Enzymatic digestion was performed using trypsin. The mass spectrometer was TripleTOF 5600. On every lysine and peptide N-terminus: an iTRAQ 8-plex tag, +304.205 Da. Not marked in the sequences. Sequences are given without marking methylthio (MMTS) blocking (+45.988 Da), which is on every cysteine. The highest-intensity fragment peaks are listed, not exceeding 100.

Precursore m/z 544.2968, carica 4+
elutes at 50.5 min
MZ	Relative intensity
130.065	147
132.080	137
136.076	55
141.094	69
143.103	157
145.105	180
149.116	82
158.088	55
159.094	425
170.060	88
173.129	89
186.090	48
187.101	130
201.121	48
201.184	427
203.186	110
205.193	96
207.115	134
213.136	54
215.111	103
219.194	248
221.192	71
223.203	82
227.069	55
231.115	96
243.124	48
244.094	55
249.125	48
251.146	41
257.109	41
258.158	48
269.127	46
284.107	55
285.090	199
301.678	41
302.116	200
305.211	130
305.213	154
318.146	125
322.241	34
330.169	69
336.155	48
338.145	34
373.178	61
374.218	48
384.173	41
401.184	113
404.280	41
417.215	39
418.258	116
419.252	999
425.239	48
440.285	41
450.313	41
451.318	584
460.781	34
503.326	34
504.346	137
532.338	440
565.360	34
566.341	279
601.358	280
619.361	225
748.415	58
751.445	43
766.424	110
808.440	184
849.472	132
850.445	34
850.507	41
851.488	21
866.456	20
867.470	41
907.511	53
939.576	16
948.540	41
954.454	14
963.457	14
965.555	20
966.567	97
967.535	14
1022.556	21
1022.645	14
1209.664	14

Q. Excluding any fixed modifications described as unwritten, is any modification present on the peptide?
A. No, there is none to report.

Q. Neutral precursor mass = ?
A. Neutral mass = 4 × (m/z − 1.00728) = 2173.158 Da.

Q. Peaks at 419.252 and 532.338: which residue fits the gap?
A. Measured gap 113.086 versus residue mass 113.084: a match to leucine or isoleucine (L/I).

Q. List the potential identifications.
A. {"NISFTVWDVGGQDK": "firm"}

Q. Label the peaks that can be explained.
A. 419.252: b(1); 451.318: y(1); 532.338: b(2); 159.094: immonium W; 601.358: b(3)-18; 566.341: y(2); 619.361: b(3); 808.440: y(5); 504.346: a(2); 849.472: b(5)-18; 305.211: tag ion; 318.146: int SFT-18; 966.567: b(6); 173.129: int IS-28; 748.415: b(4)-18; 244.094: int QD; 907.511: y(6); 201.121: int IS; 336.155: int SFT; 948.540: b(6)-18; 850.445: b(5)-17; 1022.556: y(7)